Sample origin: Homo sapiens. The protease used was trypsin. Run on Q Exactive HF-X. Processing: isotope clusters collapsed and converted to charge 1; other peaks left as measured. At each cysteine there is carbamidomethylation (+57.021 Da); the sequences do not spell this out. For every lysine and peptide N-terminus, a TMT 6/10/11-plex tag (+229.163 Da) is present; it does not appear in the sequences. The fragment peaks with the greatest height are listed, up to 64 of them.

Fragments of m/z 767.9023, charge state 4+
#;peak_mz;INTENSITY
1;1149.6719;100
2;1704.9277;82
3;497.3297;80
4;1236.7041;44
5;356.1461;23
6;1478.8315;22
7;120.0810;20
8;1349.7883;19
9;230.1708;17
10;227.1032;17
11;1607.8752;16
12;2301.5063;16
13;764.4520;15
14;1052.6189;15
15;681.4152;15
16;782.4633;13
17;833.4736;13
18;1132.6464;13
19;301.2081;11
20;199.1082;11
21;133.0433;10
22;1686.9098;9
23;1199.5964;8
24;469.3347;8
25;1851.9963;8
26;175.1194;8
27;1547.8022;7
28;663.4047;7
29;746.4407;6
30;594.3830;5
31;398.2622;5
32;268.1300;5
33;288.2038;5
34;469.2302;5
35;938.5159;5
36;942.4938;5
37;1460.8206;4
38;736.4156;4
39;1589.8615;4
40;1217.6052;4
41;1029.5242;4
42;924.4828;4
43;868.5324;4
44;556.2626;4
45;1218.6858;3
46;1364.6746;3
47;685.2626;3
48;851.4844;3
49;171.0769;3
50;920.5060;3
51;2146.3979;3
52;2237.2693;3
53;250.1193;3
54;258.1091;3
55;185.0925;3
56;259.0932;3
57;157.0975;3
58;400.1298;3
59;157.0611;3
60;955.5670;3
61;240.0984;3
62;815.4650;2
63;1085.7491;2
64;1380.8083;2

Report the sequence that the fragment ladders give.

The neutral mass of the precursor (m/z 767.9023, 4+) is 3067.580 Da.

y ions read from the C-terminal end; the starting point is water plus a proton (19.018):
y1 175.1194: +156.1016 = R
y? 868.5324: +693.4130 = a gap (residues unknown)
y? 955.5670: +87.0346 = S
y? 1052.6189: +97.0519 = P
y? 1149.6719: +97.0530 = P
y? 1236.7041: +87.0322 = S
y? 1349.7883: +113.0842 = L/I
y? 1478.8315: +129.0432 = E
y? 1607.8752: +129.0437 = E
y? 1704.9277: +97.0525 = P
y? 1851.9963: +147.0686 = F
Last y ion to whole peptide (MH+): 1216.59 = a gap (residues unknown)

The b ions, taken from the N-terminus, build up from a proton (1.007):
b1 301.2081: +300.2008 = A with the terminal +229.16
b2 398.2622: +97.0541 = P
b3 497.3297: +99.0675 = V
b4 594.3830: +97.0533 = P
b5 681.4152: +87.0322 = S
b6 782.4633: +101.0481 = T
b7 942.4938: +160.0305 = C(+57.02)
b8 1029.5242: +87.0304 = S
b10 1217.6052: +188.0810 = a gap consistent with G + M, or S + T
b11 1364.6746: +147.0694 = F

Partial sequence: APVPSTCS[188.0810 Da]FPEELSPPS[693.4130 Da]R. Read L as L or I.

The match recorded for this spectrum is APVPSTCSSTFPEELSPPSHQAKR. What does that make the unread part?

188.0810 = ST (calculated 188.080)
693.4130 = HQAK[TMT6plex] (calculated 693.412)
The whole peptide comes to 3067.580 Da, against 3067.580 measured.

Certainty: 99%
Peak annotations: immonium F (120.0810); immonium C(cam) (133.0433); internal PS-CO (157.0975); y1+ (175.1194); internal PS (185.0925); internal PE-CO (199.1082); internal PE (227.1032); cleaved tag (230.1708); internal EE (259.0932); b1+ (301.2081); internal PEE (356.1461); b2+ (398.2622); internal PEEL (469.2302); a3+ (469.3347); b3+ (497.3297); internal PEELS (556.2626); b4+ (594.3830); b5-H2O+ (663.4047); b5+ (681.4152); b6-H2O+ (764.4520); b6+ (782.4633); y5+ (868.5324); b7-H2O+ (924.4828); b7+ (942.4938); y6+ (955.5670); b8+ (1029.5242); y7+ (1052.6189); y8-NH3+ (1132.6464); y8+ (1149.6719); b10-H2O+ (1199.5964); b10+ (1217.6052); y9-H2O+ (1218.6858); y9+ (1236.7041); y10+ (1349.7883); b11+ (1364.6746); y11-H2O+ (1460.8206); y11+ (1478.8315); y12-H2O+ (1589.8615); y12+ (1607.8752); y13-H2O+ (1686.9098); y13+ (1704.9277); y14+ (1851.9963)